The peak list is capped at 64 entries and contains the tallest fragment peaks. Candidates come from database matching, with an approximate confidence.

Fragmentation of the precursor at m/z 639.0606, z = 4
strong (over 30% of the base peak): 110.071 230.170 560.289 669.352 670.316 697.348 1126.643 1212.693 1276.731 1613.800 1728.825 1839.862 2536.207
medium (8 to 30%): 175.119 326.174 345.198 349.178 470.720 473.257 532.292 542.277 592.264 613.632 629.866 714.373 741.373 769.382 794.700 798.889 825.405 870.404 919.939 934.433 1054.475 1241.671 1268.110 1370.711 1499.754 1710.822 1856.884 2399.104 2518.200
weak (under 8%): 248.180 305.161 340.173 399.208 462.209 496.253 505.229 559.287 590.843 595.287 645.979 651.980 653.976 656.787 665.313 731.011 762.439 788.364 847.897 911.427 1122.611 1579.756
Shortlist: {"[+229.1629]-DQSHQDNEEDK[+229.1629]VSSSSFR": "99%"}
Mods: a TMT 6/10/11-plex tag on the N-terminus and a TMT 6/10/11-plex tag on K11; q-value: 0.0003; Residues the ladder does not order: S15-F17
What each peak is:
110.071 → imm. H
175.119 → y1
230.170 → whole tag
305.161 → y2-NH3
340.173 → b4-H2O++
345.198 → b1
349.178 → b4++
462.209 → b6-NH3++
470.720 → b6++
473.257 → b2
496.253 → y4
532.292 → a3
542.277 → b3-H2O
560.289 → b3
592.264 → b8++
656.787 → b9++
665.313 → y15+++
669.352 → a4
670.316 → y6
697.348 → b4
741.373 → y11-H2O++
769.382 → y7
798.889 → y12-NH3++
825.405 → b5
919.939 → y14-H2O++
1054.475 → b7
1126.643 → y8
1241.671 → y9
1370.711 → y10
1499.754 → y11
1613.800 → y12
1710.822 → y13-H2O
1728.825 → y13
1839.862 → y14-NH3
1856.884 → y14

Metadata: Sample from Canis lupus familiaris. Sample details: strain: MDCK-II. Protease used: trypsin. Note that the instrument was Orbitrap Fusion Lumos.